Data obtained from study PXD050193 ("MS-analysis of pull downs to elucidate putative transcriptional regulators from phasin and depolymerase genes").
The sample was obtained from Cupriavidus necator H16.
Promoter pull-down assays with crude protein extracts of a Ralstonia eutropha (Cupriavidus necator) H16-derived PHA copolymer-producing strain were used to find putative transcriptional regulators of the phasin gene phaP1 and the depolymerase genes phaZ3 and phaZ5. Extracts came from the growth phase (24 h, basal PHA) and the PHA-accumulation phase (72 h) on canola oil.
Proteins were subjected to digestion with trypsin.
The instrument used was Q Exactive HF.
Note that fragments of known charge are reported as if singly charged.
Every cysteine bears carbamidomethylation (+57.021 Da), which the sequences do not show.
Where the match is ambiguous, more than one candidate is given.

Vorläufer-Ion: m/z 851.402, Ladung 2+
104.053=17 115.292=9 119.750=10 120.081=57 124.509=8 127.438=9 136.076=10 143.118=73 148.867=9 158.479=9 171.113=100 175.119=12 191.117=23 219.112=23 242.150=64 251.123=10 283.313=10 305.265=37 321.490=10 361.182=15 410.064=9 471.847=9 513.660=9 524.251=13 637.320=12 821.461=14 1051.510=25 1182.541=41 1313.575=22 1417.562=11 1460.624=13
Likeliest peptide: AVAFMMDDALLYGER
ID confidence: 99%
Bond coverage: 10 of 14
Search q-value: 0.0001
Measured neutral mass: 1700.789 Da
Residues whose order the peaks leave open: A1-V2, A9-L10, G13-E14
Matched peaks:
175.119,y1 +R
361.182,y3 +GE
524.251,y4 +Y
637.320,y5 +L
821.461,y7 +AL
1051.510,y9 +DD
1182.541,y10 +M
1313.575,y11 +M
171.113,b2 +AV
242.150,b3 +A
143.118,a2
191.117,internal-AF-CO
219.112,internal-AF
104.053,imm(M)
120.081,imm(F)
136.076,imm(Y)